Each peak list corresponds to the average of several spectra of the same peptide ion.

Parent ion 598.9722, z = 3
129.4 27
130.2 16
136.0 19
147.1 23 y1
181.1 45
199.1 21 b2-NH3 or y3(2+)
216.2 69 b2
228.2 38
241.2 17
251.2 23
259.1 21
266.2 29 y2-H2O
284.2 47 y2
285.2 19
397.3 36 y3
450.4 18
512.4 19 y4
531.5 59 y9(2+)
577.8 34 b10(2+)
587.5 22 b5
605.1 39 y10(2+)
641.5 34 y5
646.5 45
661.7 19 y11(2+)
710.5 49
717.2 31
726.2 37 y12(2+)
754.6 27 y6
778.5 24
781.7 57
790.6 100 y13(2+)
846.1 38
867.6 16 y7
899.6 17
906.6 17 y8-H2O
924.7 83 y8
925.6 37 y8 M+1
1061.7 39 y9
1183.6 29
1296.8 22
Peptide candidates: {"SQEEIFHGLIEDIHK": "very strong, 99%"}
Formula: C80H123N21O26 | Calculated monoisotopic mass: 1793.8948 Da | Backbone bonds with an ion: 13 of 14 | Order not shown by the fragments: S1-Q2

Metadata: This one is from Zea mays. Tandem mass spectra were obtained by HCD. Fragments were measured at unit resolution, so match them within 0.5 m/z.